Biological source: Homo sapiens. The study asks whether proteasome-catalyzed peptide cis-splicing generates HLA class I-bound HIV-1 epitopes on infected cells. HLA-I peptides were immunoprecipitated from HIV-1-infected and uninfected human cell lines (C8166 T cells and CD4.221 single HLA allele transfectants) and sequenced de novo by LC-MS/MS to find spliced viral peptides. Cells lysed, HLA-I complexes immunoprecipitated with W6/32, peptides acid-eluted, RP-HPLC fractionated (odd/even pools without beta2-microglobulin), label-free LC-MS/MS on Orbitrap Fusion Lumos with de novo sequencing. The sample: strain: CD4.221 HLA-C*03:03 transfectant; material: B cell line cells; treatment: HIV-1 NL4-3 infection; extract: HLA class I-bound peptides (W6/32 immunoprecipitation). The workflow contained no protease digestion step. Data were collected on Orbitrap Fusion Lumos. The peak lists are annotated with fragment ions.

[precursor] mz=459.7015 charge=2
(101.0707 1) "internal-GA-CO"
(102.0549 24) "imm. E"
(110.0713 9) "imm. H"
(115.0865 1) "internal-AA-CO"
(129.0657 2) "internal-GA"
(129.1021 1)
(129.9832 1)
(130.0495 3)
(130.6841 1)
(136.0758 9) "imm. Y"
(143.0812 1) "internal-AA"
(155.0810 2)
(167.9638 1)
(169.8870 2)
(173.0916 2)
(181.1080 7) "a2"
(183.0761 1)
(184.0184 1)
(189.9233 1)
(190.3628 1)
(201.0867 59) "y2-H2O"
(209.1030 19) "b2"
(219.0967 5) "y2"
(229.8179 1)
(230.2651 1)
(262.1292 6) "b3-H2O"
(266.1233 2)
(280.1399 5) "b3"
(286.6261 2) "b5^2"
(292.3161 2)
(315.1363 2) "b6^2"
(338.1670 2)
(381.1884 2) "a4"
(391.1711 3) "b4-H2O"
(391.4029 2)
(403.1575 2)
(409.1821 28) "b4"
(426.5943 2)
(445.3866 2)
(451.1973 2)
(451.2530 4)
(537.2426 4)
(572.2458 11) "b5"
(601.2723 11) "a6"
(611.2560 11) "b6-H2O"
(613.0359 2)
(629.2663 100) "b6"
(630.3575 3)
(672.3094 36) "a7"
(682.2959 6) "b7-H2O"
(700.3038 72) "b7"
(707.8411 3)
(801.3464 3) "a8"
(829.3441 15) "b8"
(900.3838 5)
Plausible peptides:
- HAAEYGAEA [0.99]
Precursor mass error: +0.6 ppm | From protein: Hemoglobin subunit alpha (HBA, P01966) | Taxon: Bos taurus | Observed mass: 917.388 Da